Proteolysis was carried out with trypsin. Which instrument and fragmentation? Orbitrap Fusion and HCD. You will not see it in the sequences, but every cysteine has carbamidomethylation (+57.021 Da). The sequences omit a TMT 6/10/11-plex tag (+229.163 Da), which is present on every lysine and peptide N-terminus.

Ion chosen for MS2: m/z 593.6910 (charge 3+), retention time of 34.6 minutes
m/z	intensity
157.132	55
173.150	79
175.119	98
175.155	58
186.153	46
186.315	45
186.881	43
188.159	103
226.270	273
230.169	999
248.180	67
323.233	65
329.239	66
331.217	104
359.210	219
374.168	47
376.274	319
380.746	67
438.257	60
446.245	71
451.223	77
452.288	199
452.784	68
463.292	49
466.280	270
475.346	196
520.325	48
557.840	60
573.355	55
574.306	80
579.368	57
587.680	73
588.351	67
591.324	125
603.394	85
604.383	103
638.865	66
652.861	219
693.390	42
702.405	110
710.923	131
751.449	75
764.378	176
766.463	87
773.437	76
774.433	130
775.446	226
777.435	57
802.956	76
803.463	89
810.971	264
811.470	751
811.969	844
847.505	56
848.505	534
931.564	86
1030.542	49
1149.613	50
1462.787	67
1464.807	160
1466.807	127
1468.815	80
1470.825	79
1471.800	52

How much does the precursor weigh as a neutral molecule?
That works out to 1778.051 Da: (m/z − 1.00728) × 3.

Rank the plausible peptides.
ESQKPFEVK [high, 99%]

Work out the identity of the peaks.
230.169 (tag ion), 848.505 (y5), 376.274 (y1), 466.280 (b4(2+)), 359.210 (b1), 652.861 (b7(2+)), 475.346 (y2), 710.923 (y8(2+)), 702.405 (b8(2+)), 331.217 (a1), 604.383 (y3), 931.564 (b4), 603.394 (y6(2+)), 574.306 (b3), 751.449 (y4), 587.680 (parent-18(3+)), 446.245 (b2), 588.351 (b6(2+)), 573.355 (int. SQK), 374.168 (int. PFE), 693.390 (b8-18(2+))

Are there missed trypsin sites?
No missed cleavages.